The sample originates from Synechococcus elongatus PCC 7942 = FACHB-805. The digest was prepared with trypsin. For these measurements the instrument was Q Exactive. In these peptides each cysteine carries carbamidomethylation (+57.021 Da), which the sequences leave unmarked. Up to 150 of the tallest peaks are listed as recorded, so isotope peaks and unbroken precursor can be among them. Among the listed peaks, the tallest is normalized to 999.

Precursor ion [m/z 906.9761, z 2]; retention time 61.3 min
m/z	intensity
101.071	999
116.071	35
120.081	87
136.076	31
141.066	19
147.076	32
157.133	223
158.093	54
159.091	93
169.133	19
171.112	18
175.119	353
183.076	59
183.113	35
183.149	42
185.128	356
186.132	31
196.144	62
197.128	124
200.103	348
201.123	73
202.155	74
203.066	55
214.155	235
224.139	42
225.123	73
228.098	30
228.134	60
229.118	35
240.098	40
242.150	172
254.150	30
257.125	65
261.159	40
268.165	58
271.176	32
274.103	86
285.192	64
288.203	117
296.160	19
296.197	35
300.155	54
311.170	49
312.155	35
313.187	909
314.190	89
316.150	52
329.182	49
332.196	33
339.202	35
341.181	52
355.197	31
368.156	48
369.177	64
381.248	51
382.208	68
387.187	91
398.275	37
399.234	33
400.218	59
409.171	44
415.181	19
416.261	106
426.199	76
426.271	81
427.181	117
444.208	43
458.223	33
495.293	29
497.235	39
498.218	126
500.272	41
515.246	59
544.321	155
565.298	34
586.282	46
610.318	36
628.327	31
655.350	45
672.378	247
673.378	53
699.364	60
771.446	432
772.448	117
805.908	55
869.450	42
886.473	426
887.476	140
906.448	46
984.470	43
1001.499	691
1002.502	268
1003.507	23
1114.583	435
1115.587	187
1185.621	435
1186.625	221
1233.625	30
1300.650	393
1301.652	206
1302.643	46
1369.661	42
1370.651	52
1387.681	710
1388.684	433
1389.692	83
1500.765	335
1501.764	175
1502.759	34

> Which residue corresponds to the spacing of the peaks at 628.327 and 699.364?
The distance between the peaks is 71.037, which fits the residue mass of alanine (A), 71.037.

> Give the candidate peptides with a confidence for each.
IAQLSDAIDDVQQQLR - 99%

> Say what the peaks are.
101.071 [imm Q]; 157.133 [a2]; 158.093 [y1-NH3]; 175.119 [y1]; 183.113 [internal-LS-H2O]; 185.128 [b2]; 186.132 [b2 isotope]; 200.103 [internal-AQ]; 201.123 [internal-LS]; 203.066 [internal-SD]; 214.155 [internal-QL-CO]; 228.134 [internal-VQ]; 229.118 [internal-ID]; 242.150 [internal-QL]; 257.125 [internal-QQ]; 271.176 [y2-NH3]; 274.103 [internal-SDA]; 285.192 [a3]; 288.203 [y2]; 296.160 [b3-NH3]; 300.155 [internal-DAI]; 311.170 [internal-QLS-H2O]; 313.187 [b3]; 314.190 [b3 isotope]; 316.150 [internal-LSD]; 329.182 [internal-QLS]; 387.187 [internal-LSDA]; 398.275 [a4]; 399.234 [y3-NH3]; 400.218 [internal-AQLS]; 415.181 [internal-DAID]; 416.261 [y3]; 426.271 [b4]; 444.208 [internal-QLSD]; 495.293 [b5-H2O]; 544.321 [y4]; 610.318 [b6-H2O]; 628.327 [b6]; 655.350 [y5-NH3]; 672.378 [y5]; 673.378 [y5 isotope]; 699.364 [b7]; 771.446 [y6]; 772.448 [y6 isotope]; 805.908 [y14-H2O 2+]; 869.450 [y7-NH3]; 886.473 [y7]; 887.476 [y7 isotope]; 984.470 [y8-NH3]; 1001.499 [y8]; 1002.502 [y8 isotope]; 1003.507 [y8 2nd isotope]; 1114.583 [y9]; 1115.587 [y9 isotope]; 1185.621 [y10]; 1186.625 [y10 isotope]; 1300.650 [y11]; 1301.652 [y11 isotope]; 1369.661 [y12-H2O]; 1370.651 [y12-NH3]; 1387.681 [y12]; 1388.684 [y12 isotope]; 1389.692 [y12 2nd isotope]; 1500.765 [y13]; 1501.764 [y13 isotope]; 1502.759 [y13 2nd isotope]

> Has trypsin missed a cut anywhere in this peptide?
There are none.

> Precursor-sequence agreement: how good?
Using the theoretical m/z of 906.9761, one obtains an error of -0.1 ppm.

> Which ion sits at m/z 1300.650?
The peak at m/z 1300.650 is y11: the last 11 residues (DAIDDVQQQLR), charge 1+.